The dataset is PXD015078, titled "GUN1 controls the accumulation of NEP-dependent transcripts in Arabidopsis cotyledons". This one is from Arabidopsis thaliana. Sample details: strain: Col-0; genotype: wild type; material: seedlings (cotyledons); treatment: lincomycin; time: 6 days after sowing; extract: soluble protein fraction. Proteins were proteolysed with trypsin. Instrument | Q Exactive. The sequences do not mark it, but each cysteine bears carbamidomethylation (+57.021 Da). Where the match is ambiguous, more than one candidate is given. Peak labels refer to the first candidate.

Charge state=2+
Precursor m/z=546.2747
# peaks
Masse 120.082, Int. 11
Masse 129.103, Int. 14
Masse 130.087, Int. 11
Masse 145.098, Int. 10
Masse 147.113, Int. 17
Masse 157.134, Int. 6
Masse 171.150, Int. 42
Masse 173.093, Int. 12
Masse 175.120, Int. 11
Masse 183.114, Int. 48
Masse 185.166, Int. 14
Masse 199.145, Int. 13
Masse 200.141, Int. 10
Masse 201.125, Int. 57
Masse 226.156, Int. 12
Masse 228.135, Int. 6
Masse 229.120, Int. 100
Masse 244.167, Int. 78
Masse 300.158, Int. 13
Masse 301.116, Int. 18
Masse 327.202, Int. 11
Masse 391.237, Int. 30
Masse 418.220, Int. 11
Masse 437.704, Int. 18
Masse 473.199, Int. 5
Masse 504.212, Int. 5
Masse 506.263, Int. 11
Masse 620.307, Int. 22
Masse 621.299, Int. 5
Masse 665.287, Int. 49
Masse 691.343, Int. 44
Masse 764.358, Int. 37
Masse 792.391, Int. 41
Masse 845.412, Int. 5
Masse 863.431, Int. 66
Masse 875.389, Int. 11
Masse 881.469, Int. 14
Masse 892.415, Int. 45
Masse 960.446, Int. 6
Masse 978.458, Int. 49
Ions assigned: 147.113 y1 | 244.167 y2 | 391.237 y3 | 506.263 y4 | 620.307 y5 | 691.343 y6 | 792.391 y7 | 863.431 y8 | 978.458 y9 | 229.120 b2 | 300.158 b3 | 129.103 y1-H2O | 130.087 y1-NH3 | 226.156 y2-H2O | 845.412 y8-H2O | 960.446 y9-H2O | 201.125 a2 | 145.098 internal-AT-CO | 173.093 internal-AT | 301.116 internal-AND | 120.082 imm F
Shortlist:
- LDATANDFPK (confidence 99%)
Mods: none; Formula: C48H74N12O17; Theoretical neutral mass: 1090.5295 Da; Share of listed intensity explained: 64%; Backbone bonds with an ion: 9 of 9; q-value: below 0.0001; Residues whose order the peaks leave open: none